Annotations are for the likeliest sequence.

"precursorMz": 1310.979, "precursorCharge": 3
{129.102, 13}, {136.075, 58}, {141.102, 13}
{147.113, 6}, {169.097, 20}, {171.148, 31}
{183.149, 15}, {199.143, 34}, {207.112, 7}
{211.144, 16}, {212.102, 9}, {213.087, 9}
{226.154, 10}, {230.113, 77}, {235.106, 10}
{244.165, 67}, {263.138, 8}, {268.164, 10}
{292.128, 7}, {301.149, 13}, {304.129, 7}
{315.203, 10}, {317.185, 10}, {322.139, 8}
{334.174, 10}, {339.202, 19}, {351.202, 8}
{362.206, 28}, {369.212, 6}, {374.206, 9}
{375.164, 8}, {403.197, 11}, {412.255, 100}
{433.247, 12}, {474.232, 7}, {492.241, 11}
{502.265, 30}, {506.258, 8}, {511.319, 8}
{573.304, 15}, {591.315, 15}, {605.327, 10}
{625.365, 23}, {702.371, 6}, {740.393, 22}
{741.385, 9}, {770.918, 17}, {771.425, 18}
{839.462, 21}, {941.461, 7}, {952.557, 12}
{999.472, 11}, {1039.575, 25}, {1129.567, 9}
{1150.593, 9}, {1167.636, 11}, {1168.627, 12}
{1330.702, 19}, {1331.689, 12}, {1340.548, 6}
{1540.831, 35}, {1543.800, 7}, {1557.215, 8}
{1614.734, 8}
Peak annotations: 147.113 -> y(1) +K, 244.165 -> y(2) +P, 315.203 -> y(3) +A, 412.255 -> y(4) +P, 511.319 -> y(5) +V, 625.365 -> y(6) +N, 740.393 -> y(7) +D, 839.462 -> y(8) +V, 1039.575 -> y(10) +SI, 1167.636 -> y(11) +Q, 1330.702 -> y(12) +Y, 1540.831 -> y(14) +PL, 770.918 -> y(14)++, 199.143 -> b(2) +VV, 362.206 -> b(3) +Y, 433.247 -> b(4) +A, 591.315 -> b(6) +SA, 129.102 -> y(1)-H2O, 226.154 -> y(2)-H2O, 502.265 -> b(5)-H2O, 573.304 -> b(6)-H2O, 171.148 -> a(2), 141.102 -> int. PA-CO, 169.097 -> int. PA, 183.149 -> int. PL-CO, 207.112 -> int. YA-CO, 211.144 -> int. PL, 212.102 -> int. ASA-H2O, 230.113 -> int. ASA, 235.106 -> int. YA, 263.138 -> int. VY, 268.164 -> int. VPA, 292.128 -> int. YQ, 304.129 -> int. YAS-H2O, 322.139 -> int. YAS, 334.174 -> int. VYA, 374.206 -> int. PLY, 492.241 -> int. LYQS, 136.075 -> Y immonium, 771.425 -> y(14)++ 13C
Peptide call: VVYASALN(deam)GIAGLEHTDMAEDMTPLYQSIVDNVPAPK
Posterior probability: 0.85
Mods: deamidation on N8 | Cleavages seen: 16 of 36 | Stretches of unproven order: S5-A6, L7-T23, P24-L25, S28-I29

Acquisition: Enzyme: trypsin. Which instrument and fragmentation? Q Exactive HF and HCD.